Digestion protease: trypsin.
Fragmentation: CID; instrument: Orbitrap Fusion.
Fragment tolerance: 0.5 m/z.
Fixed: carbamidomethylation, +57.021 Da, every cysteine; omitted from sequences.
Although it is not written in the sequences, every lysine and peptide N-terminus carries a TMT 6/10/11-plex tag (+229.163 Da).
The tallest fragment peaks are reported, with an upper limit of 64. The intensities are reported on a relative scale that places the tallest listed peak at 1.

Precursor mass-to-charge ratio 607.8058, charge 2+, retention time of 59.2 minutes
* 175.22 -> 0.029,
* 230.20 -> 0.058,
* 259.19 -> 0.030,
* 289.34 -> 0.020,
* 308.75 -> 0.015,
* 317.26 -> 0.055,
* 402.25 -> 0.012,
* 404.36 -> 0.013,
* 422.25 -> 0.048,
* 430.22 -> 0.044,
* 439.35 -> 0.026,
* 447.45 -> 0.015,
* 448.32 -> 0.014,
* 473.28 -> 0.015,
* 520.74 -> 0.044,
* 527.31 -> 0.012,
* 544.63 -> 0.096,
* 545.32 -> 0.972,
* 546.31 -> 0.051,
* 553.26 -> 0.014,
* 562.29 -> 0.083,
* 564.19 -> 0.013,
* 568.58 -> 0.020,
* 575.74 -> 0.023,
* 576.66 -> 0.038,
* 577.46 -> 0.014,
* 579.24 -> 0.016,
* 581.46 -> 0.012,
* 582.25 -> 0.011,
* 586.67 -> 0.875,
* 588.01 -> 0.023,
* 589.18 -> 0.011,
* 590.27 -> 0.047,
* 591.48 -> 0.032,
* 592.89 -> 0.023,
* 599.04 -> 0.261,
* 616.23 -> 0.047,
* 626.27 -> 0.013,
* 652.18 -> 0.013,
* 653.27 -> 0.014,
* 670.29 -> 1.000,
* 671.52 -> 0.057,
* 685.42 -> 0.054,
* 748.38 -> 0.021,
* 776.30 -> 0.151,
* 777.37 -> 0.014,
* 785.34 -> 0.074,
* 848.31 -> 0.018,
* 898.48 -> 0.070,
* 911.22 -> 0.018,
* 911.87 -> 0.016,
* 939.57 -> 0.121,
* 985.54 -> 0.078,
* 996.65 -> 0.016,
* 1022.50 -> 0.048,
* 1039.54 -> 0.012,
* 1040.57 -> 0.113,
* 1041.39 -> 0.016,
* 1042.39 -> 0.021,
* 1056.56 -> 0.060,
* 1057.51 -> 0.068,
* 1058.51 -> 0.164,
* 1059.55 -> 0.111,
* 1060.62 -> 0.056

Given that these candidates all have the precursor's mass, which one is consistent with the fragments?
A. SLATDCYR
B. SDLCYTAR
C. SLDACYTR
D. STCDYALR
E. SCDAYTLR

The answer is C.

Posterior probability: 99%
Annotated peaks: 670.29 [y5+], 545.32 [b3+], 599.04 [p-H2O++], 776.30 [b5+], 939.57 [b6+], 1040.57 [b7+], 785.34 [y6+], 898.48 [y7+], 317.26 [b1+], 546.31 [b3+ isotope], 1022.50 [b7-H2O+], 422.25 [y3-NH3+], 616.23 [b4+], 430.22 [b2+], 259.19 [y2-NH3+], 175.22 [y1+], 439.35 [y3+], 748.38 [a5+], 289.34 [a1+], 1041.39 [b7+ isotope], 777.37 [b5+ isotope]